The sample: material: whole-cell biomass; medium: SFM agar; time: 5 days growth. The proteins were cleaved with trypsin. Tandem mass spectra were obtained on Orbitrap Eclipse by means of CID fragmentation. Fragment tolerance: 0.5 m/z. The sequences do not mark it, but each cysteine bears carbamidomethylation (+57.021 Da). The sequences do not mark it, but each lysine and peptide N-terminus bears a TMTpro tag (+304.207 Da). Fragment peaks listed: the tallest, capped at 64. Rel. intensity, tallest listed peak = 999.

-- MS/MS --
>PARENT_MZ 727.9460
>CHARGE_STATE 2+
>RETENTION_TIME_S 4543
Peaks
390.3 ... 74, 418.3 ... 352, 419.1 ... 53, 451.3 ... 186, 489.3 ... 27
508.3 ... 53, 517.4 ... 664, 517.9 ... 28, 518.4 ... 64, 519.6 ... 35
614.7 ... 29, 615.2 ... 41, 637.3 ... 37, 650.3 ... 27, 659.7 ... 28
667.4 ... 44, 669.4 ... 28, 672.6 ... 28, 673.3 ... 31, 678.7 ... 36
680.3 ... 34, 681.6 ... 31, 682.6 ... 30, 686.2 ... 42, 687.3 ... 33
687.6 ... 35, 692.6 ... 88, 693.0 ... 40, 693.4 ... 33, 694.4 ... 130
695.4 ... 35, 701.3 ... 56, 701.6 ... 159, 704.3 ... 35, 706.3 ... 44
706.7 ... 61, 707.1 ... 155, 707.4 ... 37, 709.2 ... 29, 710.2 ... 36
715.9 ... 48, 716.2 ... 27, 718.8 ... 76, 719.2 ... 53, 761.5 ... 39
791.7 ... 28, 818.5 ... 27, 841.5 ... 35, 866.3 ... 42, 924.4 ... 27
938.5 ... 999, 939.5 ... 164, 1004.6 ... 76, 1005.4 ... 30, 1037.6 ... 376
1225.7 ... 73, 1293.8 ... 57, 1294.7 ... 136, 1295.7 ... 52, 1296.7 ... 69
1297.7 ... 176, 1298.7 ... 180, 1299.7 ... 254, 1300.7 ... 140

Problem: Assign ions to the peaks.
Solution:
451.3  y1
637.3  y3
694.4  y4
841.5  y5
938.5  y6
1037.6  y7
418.3  b1
517.4  b2
761.5  b4
818.5  b5
1004.6  b7
390.3  a1
489.3  a2
419.1  b1+i
695.4  y4+i
939.5  y6+i
1005.4  b7+i

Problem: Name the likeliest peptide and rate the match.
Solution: IVPFGGEK - very strong, 99%

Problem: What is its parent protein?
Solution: Aldehyde dehydrogenase (KY5_4437, A0A291QDC7), residues 445 to 452.